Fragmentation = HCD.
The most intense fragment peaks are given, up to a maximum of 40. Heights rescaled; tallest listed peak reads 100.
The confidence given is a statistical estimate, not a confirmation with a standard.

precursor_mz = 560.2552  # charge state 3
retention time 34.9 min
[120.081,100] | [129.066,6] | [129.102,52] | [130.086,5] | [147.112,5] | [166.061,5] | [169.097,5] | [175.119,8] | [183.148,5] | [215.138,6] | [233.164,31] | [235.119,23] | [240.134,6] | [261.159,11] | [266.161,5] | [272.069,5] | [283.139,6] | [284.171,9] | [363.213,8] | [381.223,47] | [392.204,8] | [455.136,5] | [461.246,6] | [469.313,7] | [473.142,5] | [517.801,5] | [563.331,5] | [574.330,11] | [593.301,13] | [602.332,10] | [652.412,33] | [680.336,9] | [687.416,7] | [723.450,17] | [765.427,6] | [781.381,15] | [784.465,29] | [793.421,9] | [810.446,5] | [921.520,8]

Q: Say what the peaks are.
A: 147.112 -> y1, 284.171 -> y2, 381.223 -> y3, 593.301 -> y5, 680.336 -> y6, 781.381 -> y7, 261.159 -> b2, 129.102 -> y1-H2O, 130.086 -> y1-NH3, 266.161 -> y2-H2O, 363.213 -> y3-H2O, 233.164 -> a2, 235.119 -> internal PH, 120.081 -> Imm-F

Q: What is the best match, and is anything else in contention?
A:
1. FLEC(cam)NSFTSPDPHK (0.99)